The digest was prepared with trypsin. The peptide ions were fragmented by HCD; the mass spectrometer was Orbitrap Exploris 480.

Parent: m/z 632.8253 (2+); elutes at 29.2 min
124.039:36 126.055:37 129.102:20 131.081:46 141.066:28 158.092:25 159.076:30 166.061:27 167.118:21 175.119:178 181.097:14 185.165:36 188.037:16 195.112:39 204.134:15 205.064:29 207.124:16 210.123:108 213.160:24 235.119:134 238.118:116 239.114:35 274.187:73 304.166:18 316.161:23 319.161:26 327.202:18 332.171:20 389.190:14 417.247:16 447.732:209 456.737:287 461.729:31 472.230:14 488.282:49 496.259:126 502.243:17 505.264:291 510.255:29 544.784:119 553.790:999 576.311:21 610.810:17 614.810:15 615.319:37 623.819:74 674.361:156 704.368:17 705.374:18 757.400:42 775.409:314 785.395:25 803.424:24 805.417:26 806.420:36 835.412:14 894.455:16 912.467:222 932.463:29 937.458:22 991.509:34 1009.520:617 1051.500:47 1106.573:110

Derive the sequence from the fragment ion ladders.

The precursor has m/z 632.8253 and charge 2+, which gives a neutral mass of 1263.636 Da.

Take water plus a proton (19.018) as the start and read the y series from the C-terminus:
y1 175.119: +156.101 = R
y3 417.247: +242.128 = maybe E + L/I, or K + N; order not shown
y4 488.282: +71.035 = A
y5 674.361: +186.079 = W
y6 775.409: +101.048 = T
y7 912.467: +137.058 = H
y8 1009.520: +97.053 = P
y9 1106.573: +97.053 = P
Subtract the last y ion from the whole peptide (MH+): 158.07 = maybe A + S, or G + T; order not shown

From these steps alone: [158.07 Da]PPHTWA[242.128 Da]R.

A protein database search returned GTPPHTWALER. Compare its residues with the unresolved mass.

GT weighs 158.069, for the gap of 158.07.
LE weighs 242.127, for the gap of 242.128.
Peptide mass: 1263.636 Da (calculated).

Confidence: confident
Annotated peaks: 553.790 (y9++); 1009.520 (y8); 775.409 (y6); 505.264 (y8++); 456.737 (y7++); 912.467 (y7); 447.732 (y7-H2O++); 175.119 (y1); 674.361 (y5); 235.119 (internal PH); 496.259 (y8-H2O++); 544.784 (y9-H2O++); 238.118 (b3-H2O); 1106.573 (y9); 623.819 (precursor-H2O++); 488.282 (y4); 131.081 (a2); 757.400 (y6-H2O); 195.112 (internal PP); 239.114 (internal HT); 991.509 (y8-H2O); 159.076 (b2); 141.066 (b2-H2O); 158.092 (y1-NH3); 167.118 (internal PP-CO); 332.171 (internal PPH); 207.124 (internal PH-CO); 894.455 (y7-H2O); 417.247 (y3); 472.230 (b5-H2O); 389.190 (b7++)